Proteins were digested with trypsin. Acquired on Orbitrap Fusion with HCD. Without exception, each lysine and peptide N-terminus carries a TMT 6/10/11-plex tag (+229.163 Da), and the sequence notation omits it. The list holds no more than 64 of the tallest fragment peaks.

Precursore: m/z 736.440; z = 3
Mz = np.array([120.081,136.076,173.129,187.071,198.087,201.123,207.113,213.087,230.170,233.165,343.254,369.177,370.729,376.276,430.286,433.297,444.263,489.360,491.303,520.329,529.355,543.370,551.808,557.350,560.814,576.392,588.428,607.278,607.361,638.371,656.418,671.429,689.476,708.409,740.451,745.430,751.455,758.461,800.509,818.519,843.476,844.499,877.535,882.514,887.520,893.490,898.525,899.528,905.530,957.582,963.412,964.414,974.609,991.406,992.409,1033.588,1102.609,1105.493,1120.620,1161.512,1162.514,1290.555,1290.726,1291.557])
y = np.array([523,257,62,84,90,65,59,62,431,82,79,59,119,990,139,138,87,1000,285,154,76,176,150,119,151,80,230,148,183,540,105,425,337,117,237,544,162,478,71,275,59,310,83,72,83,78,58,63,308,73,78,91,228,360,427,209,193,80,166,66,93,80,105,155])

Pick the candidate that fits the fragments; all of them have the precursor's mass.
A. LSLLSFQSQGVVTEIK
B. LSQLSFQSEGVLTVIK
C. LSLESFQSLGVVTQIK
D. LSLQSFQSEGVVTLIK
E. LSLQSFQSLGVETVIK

E = LSLQSFQSLGVETVIK.

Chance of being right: 99%
What each peak is:
- 120.081: imm(F)
- 173.129: internal SL-CO
- 201.123: internal SL
- 230.170: tag ion
- 343.254: b1+
- 376.276: y1+
- 430.286: b2+
- 489.360: y2+
- 543.370: b3+
- 588.428: y3+
- 671.429: b4+
- 689.476: y4+
- 740.451: b5-H2O+
- 758.461: b5+
- 800.509: y5-H2O+
- 818.519: y5+
- 877.535: a6+
- 887.520: b6-H2O+
- 905.530: b6+
- 957.582: y7-NH3+
- 974.609: y7+
- 1033.588: b7+
- 1102.609: b8-H2O+
- 1120.620: b8+
- 1290.726: b10+